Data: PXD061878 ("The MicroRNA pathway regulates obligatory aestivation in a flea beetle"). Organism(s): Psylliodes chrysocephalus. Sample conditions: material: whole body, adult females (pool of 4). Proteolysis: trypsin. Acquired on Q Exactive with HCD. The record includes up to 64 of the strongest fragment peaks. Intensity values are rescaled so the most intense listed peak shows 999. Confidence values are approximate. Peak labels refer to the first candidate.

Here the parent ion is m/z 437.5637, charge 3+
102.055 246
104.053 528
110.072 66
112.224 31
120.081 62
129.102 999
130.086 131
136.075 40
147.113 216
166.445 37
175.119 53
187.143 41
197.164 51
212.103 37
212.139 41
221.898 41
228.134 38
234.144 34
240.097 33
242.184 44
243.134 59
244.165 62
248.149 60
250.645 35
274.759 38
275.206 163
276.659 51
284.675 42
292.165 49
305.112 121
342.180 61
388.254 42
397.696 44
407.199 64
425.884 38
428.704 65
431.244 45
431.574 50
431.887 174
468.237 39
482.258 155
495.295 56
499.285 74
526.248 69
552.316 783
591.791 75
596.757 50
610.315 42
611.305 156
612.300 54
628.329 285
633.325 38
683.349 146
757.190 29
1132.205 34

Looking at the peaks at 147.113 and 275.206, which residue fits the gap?
The two peaks differ by 128.093; this matches lysine (K), residue mass 128.095.

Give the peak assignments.
  102.055 Imm-E
  104.053 Imm-M
  129.102 y1-H2O
  130.086 y1-NH3
  136.075 Imm-Y
  147.113 y1
  242.184 b2
  243.134 int(LE)
  248.149 y4^2+
  275.206 y2
  276.659 y5^2+
  292.165 int(YK)
  342.180 y6^2+
  397.696 y7-H2O^2+
  431.887 p-NH3^3+
  482.258 b4-NH3
  495.295 y4
  499.285 b4
  526.248 y9-H2O^2+
  552.316 y5
  591.791 y10^2+
  610.315 b5-H2O
  611.305 b5-NH3
  628.329 b5
  683.349 y6

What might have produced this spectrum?
#1 KLEQEMGGYKK | 99%

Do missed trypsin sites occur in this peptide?
2 in total, after K1 and K10.

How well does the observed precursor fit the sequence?
The calculated value is m/z 437.5640, and the resulting error is -0.6 ppm.